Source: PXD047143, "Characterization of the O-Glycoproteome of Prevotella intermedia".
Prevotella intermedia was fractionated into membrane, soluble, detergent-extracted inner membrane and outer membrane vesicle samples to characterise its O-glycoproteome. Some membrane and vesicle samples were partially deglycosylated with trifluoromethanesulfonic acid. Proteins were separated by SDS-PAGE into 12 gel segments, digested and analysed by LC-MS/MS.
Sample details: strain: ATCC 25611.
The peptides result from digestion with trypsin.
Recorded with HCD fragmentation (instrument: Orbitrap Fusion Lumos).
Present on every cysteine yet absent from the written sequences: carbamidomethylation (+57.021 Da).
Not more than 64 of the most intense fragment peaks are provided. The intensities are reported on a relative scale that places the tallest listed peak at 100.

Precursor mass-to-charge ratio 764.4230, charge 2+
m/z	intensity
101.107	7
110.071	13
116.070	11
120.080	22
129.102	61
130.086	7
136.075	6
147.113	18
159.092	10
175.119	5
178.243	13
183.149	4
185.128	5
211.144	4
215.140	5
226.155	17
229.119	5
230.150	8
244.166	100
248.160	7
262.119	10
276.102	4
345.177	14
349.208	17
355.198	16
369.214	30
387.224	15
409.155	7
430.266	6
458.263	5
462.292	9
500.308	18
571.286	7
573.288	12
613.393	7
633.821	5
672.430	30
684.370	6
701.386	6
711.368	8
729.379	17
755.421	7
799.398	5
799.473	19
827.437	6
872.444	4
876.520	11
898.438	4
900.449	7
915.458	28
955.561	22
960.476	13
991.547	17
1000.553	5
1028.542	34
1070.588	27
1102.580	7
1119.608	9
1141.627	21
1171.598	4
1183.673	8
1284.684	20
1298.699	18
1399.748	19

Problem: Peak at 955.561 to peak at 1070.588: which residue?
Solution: Difference 115.027, in line with aspartate (D) (residue mass 115.027).

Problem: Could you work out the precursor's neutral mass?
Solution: A neutral mass of 1526.831 Da follows from (m/z − 1.00728) × 2.

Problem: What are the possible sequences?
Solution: KTDIDGVWIIE[Methyl]PK
Est. probability: 90%

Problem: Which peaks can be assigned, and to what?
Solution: a1 101.107; y1-H2O 129.102; y1-NH3 130.086; y1 147.113; imm W 159.092; y2-H2O 226.155; int DI 229.119; b2 230.150; y2 244.166; b3 345.177; y3-H2O 369.214; y3 387.224; a4 430.266; b4 458.263; y4 500.308; b5 573.288; y5 613.393; a7 701.386; b7-H2O 711.368; b7 729.379; precursor-H2O++ 755.421; y6 799.473; b8-NH3 898.438; b8 915.458; y8 955.561; a9 1000.553; b9 1028.542; y9 1070.588; b10 1141.627; y10 1183.673; b11 1284.684; y11 1298.699; y12 1399.748

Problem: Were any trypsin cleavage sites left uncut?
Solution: 1 skipped, after K1.